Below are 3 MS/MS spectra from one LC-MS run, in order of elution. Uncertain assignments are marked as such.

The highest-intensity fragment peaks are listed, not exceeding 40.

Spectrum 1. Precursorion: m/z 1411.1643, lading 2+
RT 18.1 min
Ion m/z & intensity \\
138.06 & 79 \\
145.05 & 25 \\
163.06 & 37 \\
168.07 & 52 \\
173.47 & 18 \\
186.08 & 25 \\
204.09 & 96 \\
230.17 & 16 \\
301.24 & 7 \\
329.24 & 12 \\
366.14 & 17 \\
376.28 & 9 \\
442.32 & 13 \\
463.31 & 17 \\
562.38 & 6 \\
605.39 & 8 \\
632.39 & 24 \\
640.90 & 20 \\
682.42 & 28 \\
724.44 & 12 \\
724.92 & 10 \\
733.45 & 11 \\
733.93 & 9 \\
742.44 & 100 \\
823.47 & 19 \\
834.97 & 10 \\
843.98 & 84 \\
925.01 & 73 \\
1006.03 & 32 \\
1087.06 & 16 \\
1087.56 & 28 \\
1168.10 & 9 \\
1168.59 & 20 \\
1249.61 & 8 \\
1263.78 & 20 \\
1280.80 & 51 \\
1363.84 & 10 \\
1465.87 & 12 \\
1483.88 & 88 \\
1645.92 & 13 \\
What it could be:
1. [+229.1629]-VLYN[+1540.5285]VSK[+229.1629]: fairly high
PTMs: a TMT 6/10/11-plex tag on the N-terminus, an N-glycan of composition HexNAc2Hex7 on N4 and a TMT 6/10/11-plex tag on K7 | Formula: C112[13C]8H199N13[15N]2O60 | Monoisotopic mass: 2820.3191 Da | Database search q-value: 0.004
Fragment annotation:
mz,ion
138.06,HexNAc fragment
168.07,HexNAc-2H2O
186.08,HexNAc-H2O
204.09,HexNAc
230.17,tag ion
301.24,a1+
329.24,b1+
366.14,HexHexNAc
376.28,y1+
442.32,b2+
463.31,y2+
562.38,y3+
605.39,b3+
640.90,Y0++
742.44,Y1++
843.98,Y2++
925.01,Y3++
1006.03,Y4++
1087.06,Y5++
1087.56,Y5++ M+1
1280.80,Y0+
1483.88,Y1+

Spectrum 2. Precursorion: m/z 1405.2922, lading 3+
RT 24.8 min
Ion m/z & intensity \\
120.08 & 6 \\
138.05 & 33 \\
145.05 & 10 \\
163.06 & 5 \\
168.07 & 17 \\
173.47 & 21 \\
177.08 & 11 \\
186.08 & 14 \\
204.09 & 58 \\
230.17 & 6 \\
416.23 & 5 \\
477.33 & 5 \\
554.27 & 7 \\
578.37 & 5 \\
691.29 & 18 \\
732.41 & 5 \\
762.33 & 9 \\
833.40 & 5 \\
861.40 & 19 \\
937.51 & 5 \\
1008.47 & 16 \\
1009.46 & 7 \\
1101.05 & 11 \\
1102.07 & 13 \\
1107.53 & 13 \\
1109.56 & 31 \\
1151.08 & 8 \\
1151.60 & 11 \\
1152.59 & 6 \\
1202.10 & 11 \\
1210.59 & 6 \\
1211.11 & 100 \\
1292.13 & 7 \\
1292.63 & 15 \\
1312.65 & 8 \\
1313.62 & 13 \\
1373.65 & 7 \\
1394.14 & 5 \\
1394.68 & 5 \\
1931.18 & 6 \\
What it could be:
1. [+229.1629]-ADC[+57.0215]DAVFVFSGAGNTTK[+229.1629], glycosylated (about 1996 Da of glycan, composition uncertain): fairly high
Fragment annotation:
mz,ion
120.08,imm(F)
138.05,HexNAc fragment
168.07,HexNAc-2H2O
186.08,HexNAc-H2O
204.09,HexNAc
230.17,tag ion
416.23,b2+
477.33,y2+
578.37,y3+
691.29,b4+
732.41,y5-NH3+
762.33,b5+
833.40,a6+
861.40,b6+
1008.47,b7+
1107.53,b8+
1109.56,Y0++
1211.11,Y1++
1312.65,Y2++

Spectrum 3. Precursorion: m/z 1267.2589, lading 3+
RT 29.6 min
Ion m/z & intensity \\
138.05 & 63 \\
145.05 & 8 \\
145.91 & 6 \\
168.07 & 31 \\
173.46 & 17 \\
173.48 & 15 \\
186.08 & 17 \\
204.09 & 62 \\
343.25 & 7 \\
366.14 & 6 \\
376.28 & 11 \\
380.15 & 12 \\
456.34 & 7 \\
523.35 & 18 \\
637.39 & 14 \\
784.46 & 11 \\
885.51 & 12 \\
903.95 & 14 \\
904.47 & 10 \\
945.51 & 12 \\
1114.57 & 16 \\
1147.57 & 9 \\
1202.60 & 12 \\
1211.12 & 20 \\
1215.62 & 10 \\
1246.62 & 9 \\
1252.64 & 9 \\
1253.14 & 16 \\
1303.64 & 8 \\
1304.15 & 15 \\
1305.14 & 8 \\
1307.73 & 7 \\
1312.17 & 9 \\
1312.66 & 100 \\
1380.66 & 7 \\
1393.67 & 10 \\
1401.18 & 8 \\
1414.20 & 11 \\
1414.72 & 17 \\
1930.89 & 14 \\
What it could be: unidentified

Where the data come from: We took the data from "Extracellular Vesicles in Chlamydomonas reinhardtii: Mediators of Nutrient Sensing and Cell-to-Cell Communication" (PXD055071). The biological material was derived from Chlamydomonas reinhardtii. Cells grown in TAP or nitrogen-free TAP under continuous light at 25 °C; extracellular vesicles isolated from culture medium and proteins analysed by LC-MS/MS on an Orbitrap Fusion. The sample: material: extracellular vesicles from culture medium. The proteins were cleaved with trypsin. The measurements used Orbitrap Fusion as the mass spectrometer and HCD for fragmentation.